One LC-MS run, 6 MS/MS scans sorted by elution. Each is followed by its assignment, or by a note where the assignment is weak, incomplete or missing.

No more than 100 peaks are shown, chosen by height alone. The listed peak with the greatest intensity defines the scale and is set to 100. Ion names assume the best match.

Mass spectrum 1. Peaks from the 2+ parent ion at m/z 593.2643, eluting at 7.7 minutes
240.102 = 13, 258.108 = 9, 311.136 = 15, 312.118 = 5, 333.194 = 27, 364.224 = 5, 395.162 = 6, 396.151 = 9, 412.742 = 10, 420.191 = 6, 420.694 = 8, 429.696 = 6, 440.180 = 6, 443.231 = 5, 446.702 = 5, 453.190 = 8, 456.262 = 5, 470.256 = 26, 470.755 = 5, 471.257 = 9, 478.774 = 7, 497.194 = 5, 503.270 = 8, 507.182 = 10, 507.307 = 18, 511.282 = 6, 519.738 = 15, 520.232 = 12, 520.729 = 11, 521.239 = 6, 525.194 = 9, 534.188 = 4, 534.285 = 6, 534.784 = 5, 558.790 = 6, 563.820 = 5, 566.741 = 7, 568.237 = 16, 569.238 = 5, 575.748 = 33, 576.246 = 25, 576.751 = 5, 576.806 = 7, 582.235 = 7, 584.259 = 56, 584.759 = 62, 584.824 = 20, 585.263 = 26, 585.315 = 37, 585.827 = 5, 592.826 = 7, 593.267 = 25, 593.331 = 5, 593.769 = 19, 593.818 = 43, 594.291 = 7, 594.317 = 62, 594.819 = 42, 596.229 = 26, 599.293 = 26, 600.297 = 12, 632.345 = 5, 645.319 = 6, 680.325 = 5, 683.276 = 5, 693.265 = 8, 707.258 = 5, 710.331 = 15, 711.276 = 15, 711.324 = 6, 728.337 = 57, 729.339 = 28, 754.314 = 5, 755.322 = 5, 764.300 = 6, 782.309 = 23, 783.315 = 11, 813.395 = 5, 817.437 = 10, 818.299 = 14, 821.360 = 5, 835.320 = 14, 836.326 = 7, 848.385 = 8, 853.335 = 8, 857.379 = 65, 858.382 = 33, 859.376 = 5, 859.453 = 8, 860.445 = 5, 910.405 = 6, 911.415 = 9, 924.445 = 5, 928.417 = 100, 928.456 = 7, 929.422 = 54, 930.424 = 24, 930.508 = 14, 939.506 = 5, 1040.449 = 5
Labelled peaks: none
Peptide: not identified

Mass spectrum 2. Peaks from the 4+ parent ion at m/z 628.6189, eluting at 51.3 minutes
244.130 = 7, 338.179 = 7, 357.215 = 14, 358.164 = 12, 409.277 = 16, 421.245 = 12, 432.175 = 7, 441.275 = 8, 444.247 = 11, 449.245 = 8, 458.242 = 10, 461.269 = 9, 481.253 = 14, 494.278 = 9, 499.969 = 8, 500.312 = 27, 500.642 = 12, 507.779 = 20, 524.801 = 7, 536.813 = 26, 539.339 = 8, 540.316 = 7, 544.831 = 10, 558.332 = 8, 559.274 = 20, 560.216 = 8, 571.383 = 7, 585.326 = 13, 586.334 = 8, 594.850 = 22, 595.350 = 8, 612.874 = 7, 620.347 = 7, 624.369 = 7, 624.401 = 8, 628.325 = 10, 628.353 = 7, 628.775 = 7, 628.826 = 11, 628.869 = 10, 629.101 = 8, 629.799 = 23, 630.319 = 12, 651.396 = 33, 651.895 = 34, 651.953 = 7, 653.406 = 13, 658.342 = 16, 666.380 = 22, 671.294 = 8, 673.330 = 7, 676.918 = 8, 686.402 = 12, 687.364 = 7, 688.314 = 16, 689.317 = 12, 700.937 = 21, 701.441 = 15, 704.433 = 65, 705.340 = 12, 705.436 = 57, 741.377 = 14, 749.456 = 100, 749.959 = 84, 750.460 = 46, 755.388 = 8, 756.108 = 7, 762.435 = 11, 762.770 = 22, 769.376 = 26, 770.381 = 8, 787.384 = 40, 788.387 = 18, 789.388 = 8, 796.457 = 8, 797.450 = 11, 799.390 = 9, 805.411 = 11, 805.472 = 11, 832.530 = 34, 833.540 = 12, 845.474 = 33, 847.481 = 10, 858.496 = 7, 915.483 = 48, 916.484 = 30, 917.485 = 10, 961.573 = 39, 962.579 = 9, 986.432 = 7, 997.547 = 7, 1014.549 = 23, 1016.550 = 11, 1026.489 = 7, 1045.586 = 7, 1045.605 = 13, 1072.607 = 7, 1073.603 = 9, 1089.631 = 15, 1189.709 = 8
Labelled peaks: none
Peptide: unknown

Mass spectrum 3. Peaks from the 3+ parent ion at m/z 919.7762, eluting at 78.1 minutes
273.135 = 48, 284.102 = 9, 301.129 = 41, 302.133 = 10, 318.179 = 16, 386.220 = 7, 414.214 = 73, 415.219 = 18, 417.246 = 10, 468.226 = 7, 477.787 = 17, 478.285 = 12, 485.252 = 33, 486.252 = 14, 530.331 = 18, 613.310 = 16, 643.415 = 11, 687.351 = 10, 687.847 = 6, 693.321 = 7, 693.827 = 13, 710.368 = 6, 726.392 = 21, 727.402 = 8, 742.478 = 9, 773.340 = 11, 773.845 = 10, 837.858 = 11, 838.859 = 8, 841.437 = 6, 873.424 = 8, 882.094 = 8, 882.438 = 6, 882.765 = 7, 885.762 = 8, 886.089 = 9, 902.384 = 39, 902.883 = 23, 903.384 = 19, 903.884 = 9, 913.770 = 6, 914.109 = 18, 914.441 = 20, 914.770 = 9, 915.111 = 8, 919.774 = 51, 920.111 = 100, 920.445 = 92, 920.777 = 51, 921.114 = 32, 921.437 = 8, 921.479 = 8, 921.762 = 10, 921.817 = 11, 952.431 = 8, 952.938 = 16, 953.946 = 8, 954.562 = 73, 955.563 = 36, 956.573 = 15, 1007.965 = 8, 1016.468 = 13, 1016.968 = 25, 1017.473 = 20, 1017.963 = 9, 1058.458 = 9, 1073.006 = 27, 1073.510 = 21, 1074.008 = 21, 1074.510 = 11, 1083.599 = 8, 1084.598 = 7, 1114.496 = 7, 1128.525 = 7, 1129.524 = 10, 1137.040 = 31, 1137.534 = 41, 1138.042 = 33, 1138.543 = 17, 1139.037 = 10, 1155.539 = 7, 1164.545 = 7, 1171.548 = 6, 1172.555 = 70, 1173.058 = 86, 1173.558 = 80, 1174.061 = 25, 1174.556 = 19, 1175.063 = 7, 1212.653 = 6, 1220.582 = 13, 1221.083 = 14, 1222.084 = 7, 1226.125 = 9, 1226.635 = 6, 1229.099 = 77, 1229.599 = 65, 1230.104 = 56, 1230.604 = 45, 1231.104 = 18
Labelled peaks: none
Peptide: none found

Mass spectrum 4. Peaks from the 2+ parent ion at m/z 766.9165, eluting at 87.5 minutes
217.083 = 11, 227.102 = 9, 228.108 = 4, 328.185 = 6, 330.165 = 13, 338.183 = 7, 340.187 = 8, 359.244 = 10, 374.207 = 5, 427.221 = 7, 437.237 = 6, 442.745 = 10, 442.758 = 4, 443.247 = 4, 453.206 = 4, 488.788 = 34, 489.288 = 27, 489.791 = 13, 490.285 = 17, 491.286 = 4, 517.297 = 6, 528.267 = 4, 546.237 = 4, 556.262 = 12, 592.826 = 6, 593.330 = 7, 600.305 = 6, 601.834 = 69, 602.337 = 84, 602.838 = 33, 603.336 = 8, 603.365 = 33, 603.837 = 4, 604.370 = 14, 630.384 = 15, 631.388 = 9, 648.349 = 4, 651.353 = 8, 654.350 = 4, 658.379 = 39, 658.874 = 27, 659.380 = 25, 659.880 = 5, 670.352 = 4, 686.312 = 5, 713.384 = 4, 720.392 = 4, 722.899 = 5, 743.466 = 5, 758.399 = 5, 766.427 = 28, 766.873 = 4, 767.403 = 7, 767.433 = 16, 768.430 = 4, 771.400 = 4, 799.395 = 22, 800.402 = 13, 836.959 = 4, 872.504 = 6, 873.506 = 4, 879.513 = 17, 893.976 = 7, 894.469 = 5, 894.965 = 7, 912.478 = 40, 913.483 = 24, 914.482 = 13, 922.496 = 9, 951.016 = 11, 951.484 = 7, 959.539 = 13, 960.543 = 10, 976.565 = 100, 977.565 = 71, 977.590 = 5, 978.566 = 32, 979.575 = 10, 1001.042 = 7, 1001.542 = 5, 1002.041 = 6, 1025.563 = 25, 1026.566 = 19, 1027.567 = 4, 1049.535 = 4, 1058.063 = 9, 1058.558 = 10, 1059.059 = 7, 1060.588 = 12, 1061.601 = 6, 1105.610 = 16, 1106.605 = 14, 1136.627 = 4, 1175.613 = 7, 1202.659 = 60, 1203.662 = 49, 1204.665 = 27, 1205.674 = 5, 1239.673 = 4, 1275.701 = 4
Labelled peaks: y8 (976.565), y10++ M+1 (602.337), y8 M+1 (977.565), y10++ (601.834), y10 (1202.659), y10 M+1 (1203.662), y11++ (658.379), y8++ (488.788), y5 (603.365), y10++ M+2 (602.838), y8 M+2 (978.566), y8++ M+1 (489.288), y11++ M+1 (658.874), y10 M+2 (1204.665), y11++ M+2 (659.380), y7 (879.513), y4 (490.285), y9 (1105.610), y9 M+1 (1106.605), y5 M+1 (604.370), y8++ M+2 (489.791), y8-NH3 (959.539), b3 (330.165), b5 (556.262), b2 (217.083), y8-NH3 M+1 (960.543), y8 M+3 (979.575), y3 (359.244), int. PE (227.102), int. ELP (340.187), y10++ M+3 (603.336), b4 (427.221), y10-H2O++ M+1 (593.330), int. PEPLY (600.305), int. LPEP (437.237), y10-H2O++ (592.826), y11++ M+3 (659.880), y10 M+3 (1205.674), int. PLY (374.207), y12++ (722.899), int. PEPLYL (713.384), y4 M+1 (491.286), a5 (528.267)
Peptide: SELPEPLYLMLAR at M+1
ID confidence: 0.99
Formula: C70H114N16O20S; Intensity explained: 66%; Backbone bonds with an ion: 9 of 12

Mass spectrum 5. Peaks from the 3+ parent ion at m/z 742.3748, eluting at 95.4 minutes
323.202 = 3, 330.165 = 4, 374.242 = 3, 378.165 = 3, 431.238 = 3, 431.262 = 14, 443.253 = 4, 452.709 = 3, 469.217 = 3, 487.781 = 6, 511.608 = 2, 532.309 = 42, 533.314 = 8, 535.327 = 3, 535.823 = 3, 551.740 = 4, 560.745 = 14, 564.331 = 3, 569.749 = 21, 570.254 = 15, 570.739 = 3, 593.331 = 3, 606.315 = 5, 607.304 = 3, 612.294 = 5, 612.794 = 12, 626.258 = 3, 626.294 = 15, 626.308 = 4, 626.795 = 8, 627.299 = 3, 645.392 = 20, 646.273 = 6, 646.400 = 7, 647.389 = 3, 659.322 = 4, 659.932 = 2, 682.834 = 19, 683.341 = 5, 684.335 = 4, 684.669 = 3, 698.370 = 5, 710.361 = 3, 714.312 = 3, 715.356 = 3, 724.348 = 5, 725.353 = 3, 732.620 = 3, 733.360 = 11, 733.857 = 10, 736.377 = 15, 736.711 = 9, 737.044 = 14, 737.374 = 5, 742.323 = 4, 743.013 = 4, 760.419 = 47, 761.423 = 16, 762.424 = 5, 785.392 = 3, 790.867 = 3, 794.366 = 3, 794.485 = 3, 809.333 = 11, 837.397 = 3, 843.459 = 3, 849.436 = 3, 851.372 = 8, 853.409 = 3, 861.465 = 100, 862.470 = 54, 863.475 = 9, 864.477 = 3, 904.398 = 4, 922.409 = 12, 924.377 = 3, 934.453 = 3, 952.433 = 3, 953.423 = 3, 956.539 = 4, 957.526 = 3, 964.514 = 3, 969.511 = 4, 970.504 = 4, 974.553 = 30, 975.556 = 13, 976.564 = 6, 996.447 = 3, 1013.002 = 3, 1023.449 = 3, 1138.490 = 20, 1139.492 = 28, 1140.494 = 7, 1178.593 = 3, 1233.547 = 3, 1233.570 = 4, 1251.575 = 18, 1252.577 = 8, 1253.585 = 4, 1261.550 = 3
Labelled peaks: b8 (861.465), b8 M+1 (862.470), b7 (760.419), b9 (974.553), y10 M+1 (1139.492), y10++ (569.749), y10 (1138.490), y12++ (682.834), y11 (1251.575), b7 M+1 (761.423), y11++ (626.294), p-H2O+++ (736.377), y10++ M+1 (570.254), y10-H2O++ (560.745), p-H2O+++ M+2 (737.044), b9 M+1 (975.556), y13++ (733.360), y13++ M+1 (733.857), p-H2O+++ M+1 (736.711), b8 M+2 (863.475), y11 M+1 (1252.577), y11++ M+1 (626.795), y10 M+2 (1140.494), b9 M+2 (976.564), b9++ (487.781), y13-H2O++ (724.348), p-H2O+++ M+3 (737.374), b7 M+2 (762.424), y12++ M+1 (683.341), b9-H2O (956.539), y11-H2O (1233.570), y11 M+2 (1253.585), b8-H2O (843.459), b9-NH3 (957.526), b8++ (431.238), y11++ M+2 (627.299), b8 M+3 (864.477), y8++ (452.709)
Peptide: M[+15.9949]RGAKLSTLLHN[-17.0265]SAEC[+57.0215]PNVK
ID confidence: 0.30

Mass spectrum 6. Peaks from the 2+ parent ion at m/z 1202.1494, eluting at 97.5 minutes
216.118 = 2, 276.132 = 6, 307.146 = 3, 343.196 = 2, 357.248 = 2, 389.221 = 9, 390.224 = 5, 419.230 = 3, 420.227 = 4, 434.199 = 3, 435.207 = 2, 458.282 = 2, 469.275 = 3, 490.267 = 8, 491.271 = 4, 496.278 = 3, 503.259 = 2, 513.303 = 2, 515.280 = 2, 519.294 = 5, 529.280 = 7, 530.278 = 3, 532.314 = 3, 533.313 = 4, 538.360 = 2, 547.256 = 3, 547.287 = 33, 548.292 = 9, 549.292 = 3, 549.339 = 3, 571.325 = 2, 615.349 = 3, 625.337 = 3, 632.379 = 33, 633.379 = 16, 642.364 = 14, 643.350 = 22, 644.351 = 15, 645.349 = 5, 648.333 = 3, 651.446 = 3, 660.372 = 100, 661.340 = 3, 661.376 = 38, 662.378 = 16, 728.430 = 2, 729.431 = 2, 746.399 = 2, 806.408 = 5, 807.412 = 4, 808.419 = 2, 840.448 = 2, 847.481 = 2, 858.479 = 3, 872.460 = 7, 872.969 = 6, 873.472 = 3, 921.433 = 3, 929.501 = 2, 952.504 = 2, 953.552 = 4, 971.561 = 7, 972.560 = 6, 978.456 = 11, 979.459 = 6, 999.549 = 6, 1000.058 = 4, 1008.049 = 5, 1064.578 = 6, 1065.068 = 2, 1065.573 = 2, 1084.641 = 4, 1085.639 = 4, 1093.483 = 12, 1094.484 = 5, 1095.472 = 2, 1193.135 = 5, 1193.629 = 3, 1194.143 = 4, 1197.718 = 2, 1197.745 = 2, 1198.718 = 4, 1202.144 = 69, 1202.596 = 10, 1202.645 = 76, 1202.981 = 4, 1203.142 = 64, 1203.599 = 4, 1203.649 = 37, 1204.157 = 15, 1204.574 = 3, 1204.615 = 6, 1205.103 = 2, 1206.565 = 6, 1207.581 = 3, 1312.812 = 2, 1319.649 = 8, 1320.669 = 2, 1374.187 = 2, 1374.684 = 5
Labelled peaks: none
Peptide: no peptide assigned

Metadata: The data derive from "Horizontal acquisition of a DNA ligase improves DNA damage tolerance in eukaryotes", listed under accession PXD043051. The sample comes from Adineta vaga. The sample: material: whole animal soluble protein extract. The protein sample was treated with trypsin for digestion. Measured on timsTOF Pro.